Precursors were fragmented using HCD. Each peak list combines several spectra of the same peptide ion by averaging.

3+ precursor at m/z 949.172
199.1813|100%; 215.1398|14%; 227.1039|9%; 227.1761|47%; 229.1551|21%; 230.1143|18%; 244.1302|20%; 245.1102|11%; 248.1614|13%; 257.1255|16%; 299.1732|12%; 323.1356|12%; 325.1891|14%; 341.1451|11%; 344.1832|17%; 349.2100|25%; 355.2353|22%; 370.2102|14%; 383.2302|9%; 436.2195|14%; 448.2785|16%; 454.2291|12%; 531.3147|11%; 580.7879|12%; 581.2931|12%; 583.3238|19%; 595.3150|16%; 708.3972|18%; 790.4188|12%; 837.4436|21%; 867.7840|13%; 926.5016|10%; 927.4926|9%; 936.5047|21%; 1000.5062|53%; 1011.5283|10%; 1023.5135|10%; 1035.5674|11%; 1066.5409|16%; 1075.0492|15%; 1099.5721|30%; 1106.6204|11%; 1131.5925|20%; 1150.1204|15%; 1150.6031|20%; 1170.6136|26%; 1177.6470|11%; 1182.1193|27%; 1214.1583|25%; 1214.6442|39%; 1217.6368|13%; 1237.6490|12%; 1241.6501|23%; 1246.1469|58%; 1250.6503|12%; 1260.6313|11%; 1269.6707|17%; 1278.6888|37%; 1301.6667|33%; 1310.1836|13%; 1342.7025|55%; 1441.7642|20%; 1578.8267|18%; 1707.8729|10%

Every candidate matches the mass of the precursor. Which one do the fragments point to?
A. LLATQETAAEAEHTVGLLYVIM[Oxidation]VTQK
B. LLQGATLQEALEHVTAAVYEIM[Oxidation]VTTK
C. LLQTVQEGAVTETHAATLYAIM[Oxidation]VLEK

Best fit: B

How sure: 99%
What each peak is:
199.18,a2
215.14,int TL
227.18,b2
230.11,int GAT
244.13,int TAA
248.16,y2
257.13,int QGA
299.17,int LQG
349.21,y3
355.24,b3
370.21,int LQGA
448.28,y4
531.31,y5-CH4SO
595.32,y5
708.40,y6
837.44,y7
936.50,y8-CH4SO
1000.51,y8
1035.57,y9-CH4SO
1066.54,y19-NH3++
1075.05,y19++
1099.57,y9
1106.62,y10-CH4SO
1131.59,y20++
1150.12,y21-CH4SO++
1150.60,y21-CH4SO++ iso1
1170.61,y10
1177.65,y11-CH4SO
1182.12,y21++
1214.16,y23-CH4SO++
1214.64,y23-CH4SO++ iso1
1217.64,y22++
1241.65,y11
1246.15,y23++
1278.69,y12-CH4SO
1301.67,y24-NH3++
1310.18,y24++
1342.70,y12
1441.76,y13
1578.83,y14
1707.87,y15